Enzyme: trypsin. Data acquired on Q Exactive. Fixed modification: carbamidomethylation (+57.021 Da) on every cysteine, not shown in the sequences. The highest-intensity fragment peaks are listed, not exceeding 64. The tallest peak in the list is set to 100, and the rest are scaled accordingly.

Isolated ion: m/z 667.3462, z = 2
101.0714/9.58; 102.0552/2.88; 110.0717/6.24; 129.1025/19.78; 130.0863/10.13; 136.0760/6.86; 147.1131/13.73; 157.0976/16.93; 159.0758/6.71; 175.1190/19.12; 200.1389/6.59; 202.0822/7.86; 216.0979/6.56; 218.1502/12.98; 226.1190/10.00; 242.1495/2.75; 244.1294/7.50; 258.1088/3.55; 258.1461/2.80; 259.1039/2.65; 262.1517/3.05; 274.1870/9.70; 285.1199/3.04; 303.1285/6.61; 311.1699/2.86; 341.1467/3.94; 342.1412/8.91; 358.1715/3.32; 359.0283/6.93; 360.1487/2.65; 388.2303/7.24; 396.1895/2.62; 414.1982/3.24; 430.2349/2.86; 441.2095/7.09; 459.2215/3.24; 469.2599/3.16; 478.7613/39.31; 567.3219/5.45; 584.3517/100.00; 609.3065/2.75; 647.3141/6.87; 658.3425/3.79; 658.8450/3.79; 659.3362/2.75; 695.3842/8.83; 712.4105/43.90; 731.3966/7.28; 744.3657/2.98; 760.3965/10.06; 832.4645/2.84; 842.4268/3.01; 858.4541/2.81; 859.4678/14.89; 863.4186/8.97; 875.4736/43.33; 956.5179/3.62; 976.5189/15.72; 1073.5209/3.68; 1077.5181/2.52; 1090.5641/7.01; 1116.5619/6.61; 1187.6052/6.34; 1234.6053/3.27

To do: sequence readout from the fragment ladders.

A neutral mass of 1332.678 Da follows from the precursor at m/z 667.3462 with charge 2+.

Here is the y series, read from the C-terminus and starting from water plus a proton (19.018):
y1 175.1190: +156.1012 = R
y2 274.1870: +99.0680 = V
y3 388.2303: +114.0433 = N
y5 584.3517: +196.1214 = a gap that may be P + V (this step gives no order)
y6 712.4105: +128.0588 = Q
y7 875.4736: +163.0631 = Y
y8 976.5189: +101.0453 = T
y9 1090.5641: +114.0452 = N
From the final y ion to the whole peptide (MH+): 243.12 = a gap that may be D + K, or R + S (this step gives no order)

For the b series, read from the N-terminus and start from a proton (1.007):
b(n) 157.0976: +156.0903 = a gap that may be R, or G + V (this step gives no order)
b(n) 244.1294: +87.0318 = S
b(n) 358.1715: +114.0421 = N
b(n) 459.2215: +101.0500 = T

So far the sequence reads (156.0903 Da)SNTYQ(196.1214 Da)NVR, with masses in place of the unread parts.

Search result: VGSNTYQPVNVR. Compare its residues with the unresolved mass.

- VG: calculated 156.090, observed 156.0903
- PV: calculated 196.121, observed 196.1214
The peptide's calculated mass is 1332.679 Da.

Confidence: 0.99
What each peak is:
  101.0714 immonium Q
  129.1025 a2+
  136.0760 immonium Y
  157.0976 b2+
  175.1190 y1+
  202.0822 internal-SN
  216.0979 internal-NT
  226.1190 b3-H2O+
  244.1294 b3+
  259.1039 internal-GSN
  274.1870 y2+
  285.1199 internal-SNT-H2O
  303.1285 internal-SNT
  311.1699 internal-PVN
  341.1467 b4-NH3+
  358.1715 b4+
  360.1487 internal-GSNT
  388.2303 y3+
  441.2095 b5-H2O+
  459.2215 b5+
  567.3219 y5-NH3+
  584.3517 y5+
  658.3425 prec-H2O++
  658.8450 prec-H2O++ M+1
  695.3842 y6-NH3+
  712.4105 y6+
  858.4541 y7-NH3+
  875.4736 y7+
  976.5189 y8+
  1090.5641 y9+